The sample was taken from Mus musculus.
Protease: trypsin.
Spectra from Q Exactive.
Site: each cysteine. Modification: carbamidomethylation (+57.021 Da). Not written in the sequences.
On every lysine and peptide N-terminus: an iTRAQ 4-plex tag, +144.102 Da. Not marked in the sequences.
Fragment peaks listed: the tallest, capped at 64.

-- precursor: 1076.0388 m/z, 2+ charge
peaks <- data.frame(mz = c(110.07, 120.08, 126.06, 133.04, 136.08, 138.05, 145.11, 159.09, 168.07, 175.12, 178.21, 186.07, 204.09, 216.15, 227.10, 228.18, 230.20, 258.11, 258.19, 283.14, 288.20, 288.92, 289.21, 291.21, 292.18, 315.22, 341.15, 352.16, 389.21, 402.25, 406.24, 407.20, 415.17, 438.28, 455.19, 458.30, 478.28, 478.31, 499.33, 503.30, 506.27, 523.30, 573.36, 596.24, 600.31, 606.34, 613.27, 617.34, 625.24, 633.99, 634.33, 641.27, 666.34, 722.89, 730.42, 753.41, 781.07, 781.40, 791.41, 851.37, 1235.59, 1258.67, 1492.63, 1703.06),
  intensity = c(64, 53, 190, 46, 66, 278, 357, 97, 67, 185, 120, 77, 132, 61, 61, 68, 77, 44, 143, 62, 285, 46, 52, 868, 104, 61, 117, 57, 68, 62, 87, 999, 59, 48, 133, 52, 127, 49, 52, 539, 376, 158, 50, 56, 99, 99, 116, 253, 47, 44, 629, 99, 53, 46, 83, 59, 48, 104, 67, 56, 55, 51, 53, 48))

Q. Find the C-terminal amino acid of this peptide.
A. Lysine (K).

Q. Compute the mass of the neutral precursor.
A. Neutral mass = 2 × (m/z − 1.00728) = 2150.063 Da.

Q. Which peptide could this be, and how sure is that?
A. FDVQFPENNWINPDK 0.99

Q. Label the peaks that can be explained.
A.
m/z 407.20: b2
m/z 291.21: y1
m/z 634.33: b4
m/z 503.30: y3
m/z 506.27: b3
m/z 145.11: cleaved tag
m/z 617.34: y4
m/z 455.19: internal PENN
m/z 478.28: a3
m/z 341.15: internal PEN
m/z 292.18: b1
m/z 781.40: b5
m/z 641.27: internal PENNW
m/z 600.31: y4-17
m/z 606.34: a4
m/z 159.09: imm W
m/z 406.24: y2
m/z 730.42: y5
m/z 389.21: y2-17
m/z 227.10: internal PE
m/z 753.41: a5
m/z 415.17: internal NNW
m/z 1235.59: b9
m/z 120.08: imm F

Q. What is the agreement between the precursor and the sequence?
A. The calculated value is m/z 1076.0411, and the resulting error is -2.1 ppm.

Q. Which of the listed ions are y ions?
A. y1, y2, y3, y4 and y5.

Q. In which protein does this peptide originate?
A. DnaJ homolog subfamily A member 2 (Dnaja2, Q9QYJ0), residues 333 to 347.

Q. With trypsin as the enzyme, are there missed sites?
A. None were missed.